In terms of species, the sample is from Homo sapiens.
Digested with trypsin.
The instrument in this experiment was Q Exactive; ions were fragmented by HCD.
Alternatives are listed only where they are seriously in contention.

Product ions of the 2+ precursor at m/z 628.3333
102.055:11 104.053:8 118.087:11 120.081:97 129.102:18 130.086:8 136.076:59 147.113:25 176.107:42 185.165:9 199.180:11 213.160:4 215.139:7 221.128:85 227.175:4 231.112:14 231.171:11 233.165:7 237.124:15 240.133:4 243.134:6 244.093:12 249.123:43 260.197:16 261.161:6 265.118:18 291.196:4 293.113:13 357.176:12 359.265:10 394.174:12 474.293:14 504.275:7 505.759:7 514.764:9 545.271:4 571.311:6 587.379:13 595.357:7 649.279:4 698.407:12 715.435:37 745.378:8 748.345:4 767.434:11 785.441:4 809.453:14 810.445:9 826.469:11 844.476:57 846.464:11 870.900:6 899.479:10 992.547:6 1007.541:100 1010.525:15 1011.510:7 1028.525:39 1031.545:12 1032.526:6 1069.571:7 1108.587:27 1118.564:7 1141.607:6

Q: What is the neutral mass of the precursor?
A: The m/z less the proton mass (1.00728), all multiplied by 2, is 1254.652 Da.

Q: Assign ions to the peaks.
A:
102.06 immonium E
120.08 immonium F
129.10 y1-H2O+
130.09 y1-NH3+
136.08 immonium Y
147.11 y1+
185.17 internal VL-CO
213.16 internal VL
221.13 a2+
231.11 b2-H2O+
237.12 internal TY-CO
249.12 b2+
260.20 y2+
265.12 internal TY
293.11 internal YE
357.18 internal QLD
359.27 y3+
394.17 b3-H2O+
474.29 y4+
504.28 y8++
587.38 y5+
698.41 y6-NH3+
715.44 y6+
826.47 y7-H2O+
844.48 y7+
1007.54 y8+
1108.59 y9+

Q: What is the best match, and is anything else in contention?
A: FTYEQLDVLK (99%)